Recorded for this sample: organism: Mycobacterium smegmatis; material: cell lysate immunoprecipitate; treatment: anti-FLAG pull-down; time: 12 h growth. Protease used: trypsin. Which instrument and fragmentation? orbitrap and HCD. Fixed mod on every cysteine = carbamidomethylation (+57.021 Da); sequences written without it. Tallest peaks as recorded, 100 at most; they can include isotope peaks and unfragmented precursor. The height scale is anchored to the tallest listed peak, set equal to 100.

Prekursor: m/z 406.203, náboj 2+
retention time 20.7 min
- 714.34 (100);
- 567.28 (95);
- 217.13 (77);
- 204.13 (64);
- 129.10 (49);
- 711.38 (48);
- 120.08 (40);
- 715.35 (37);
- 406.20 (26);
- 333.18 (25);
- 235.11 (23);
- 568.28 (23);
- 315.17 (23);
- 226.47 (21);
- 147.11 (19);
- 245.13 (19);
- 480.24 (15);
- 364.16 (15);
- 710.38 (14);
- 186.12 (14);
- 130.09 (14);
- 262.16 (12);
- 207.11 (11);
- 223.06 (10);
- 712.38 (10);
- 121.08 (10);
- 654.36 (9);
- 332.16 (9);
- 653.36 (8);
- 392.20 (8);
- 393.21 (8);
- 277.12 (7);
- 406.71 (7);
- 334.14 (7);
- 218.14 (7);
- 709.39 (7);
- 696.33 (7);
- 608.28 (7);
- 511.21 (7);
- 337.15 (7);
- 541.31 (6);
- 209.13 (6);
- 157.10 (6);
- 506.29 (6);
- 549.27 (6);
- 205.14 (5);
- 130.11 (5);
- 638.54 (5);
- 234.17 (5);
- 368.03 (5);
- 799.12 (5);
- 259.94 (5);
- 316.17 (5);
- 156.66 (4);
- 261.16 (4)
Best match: PFSFEGK
Estimated confidence: confident
Modified residues: none | Monoisotopic mass: 810.3912 Da | Neutral mass: 810.391 Da | Order not shown by the fragments: none
Fragment annotation: [(714.34, "y6"), (567.28, "y5"), (217.13, "a2"), (204.13, "y2"), (129.10, "y1-H2O"), (120.08, "immonium F"), (715.35, "y6 13C"), (406.20, "precursor²⁺"), (333.18, "y3"), (235.11, "int FS"), (568.28, "y5 13C"), (315.17, "y3-H2O"), (147.11, "y1"), (245.13, "b2"), (480.24, "y4"), (186.12, "y2-H2O"), (130.09, "y1-NH3"), (207.11, "int FS-CO"), (121.08, "immonium F 13C"), (332.16, "b3"), (277.12, "int FE"), (406.71, "precursor²⁺ 13C"), (334.14, "int FEG"), (218.14, "a2 13C"), (696.33, "y6-H2O"), (549.27, "y5-H2O"), (205.14, "y2 13C"), (130.11, "y1-H2O 13C"), (316.17, "y3-H2O 13C")]